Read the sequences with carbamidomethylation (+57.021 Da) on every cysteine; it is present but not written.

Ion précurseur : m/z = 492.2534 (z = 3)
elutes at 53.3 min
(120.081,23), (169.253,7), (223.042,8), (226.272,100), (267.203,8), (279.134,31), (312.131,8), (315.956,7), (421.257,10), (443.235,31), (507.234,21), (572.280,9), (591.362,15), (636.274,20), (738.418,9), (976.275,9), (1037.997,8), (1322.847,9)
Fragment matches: y4 507.234, y5 +E 636.274, b4 421.257, b6 +LG 591.362, y4-CH4SO 443.235, y5-CH4SO 572.280, immonium F 120.081
Likeliest peptide: ILHGLGFTEGM(ox)QR
Reliability: 90%
Modified residues: oxidation on M11
Calculated mass: 1473.7398 Da
Error: -1.0 ppm
Bonds covered: 4 of 12

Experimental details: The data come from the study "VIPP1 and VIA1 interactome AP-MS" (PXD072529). The study's record names Synechocystis sp. PCC 6803 and Chlamydomonas reinhardtii. Digest: trypsin. The spectra were recorded with HCD fragmentation.